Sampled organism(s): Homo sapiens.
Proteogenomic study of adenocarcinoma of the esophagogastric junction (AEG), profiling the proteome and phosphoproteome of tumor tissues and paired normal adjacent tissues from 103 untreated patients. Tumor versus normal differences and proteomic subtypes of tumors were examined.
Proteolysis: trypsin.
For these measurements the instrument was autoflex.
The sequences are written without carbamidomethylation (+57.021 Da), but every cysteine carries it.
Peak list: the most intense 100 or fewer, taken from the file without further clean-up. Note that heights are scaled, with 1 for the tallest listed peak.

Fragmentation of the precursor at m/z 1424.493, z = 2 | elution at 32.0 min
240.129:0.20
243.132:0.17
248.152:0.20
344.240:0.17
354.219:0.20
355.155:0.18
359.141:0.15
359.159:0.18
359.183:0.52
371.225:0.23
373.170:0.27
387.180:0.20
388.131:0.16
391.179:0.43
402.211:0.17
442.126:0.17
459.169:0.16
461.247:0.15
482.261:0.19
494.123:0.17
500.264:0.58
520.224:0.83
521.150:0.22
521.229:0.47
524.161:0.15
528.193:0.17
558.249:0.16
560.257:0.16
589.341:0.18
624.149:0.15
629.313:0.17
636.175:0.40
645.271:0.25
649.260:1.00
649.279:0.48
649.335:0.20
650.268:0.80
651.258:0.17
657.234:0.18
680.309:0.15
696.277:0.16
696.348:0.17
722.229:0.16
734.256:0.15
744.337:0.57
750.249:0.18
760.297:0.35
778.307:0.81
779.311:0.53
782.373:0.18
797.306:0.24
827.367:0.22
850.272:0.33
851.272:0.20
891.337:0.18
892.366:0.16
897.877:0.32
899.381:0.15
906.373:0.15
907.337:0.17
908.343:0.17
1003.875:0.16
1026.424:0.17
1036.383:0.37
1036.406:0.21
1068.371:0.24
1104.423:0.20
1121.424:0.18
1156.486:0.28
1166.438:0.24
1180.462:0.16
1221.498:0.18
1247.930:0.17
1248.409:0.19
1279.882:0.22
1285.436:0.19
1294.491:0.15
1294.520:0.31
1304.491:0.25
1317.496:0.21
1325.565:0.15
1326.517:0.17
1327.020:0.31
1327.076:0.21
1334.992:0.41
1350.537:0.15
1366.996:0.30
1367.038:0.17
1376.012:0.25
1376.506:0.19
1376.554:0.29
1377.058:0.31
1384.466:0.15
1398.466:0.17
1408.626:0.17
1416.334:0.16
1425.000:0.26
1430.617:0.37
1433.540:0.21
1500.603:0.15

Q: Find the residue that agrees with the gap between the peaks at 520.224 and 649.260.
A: The spacing of 129.036 matches glutamate (E), whose residue mass is 129.043.

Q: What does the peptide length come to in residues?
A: 23 residues in total.

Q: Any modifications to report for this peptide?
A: Yes, namely oxidation on M8, phosphorylation on S13 and phosphorylation on S14.

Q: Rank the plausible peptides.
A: VSALEEDM(ox)DDVES(ph)S(ph)EEEEEEDEK
Confidence: near certain, 99%

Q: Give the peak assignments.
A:
m/z 240.129: b3-H2O
m/z 371.225: b4
m/z 373.170: y3-H2O
m/z 388.131: internal EEE
m/z 391.179: y3
m/z 459.169: internal DDVE
m/z 482.261: b5-H2O
m/z 500.264: b5
m/z 520.224: y4
m/z 521.150: internal EEDM(ox)
m/z 521.229: y4 13C
m/z 629.313: b6
m/z 649.260: y5
m/z 650.268: y5 13C
m/z 744.337: b7
m/z 760.297: y6-H2O
m/z 778.307: y6
m/z 779.311: y6 13C
m/z 907.337: y7
m/z 908.343: y7 13C
m/z 1036.406: y8
m/z 1121.424: b10
m/z 1156.486: b11-CH4SO

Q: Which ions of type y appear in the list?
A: y3, y4, y5, y6, y7 and y8.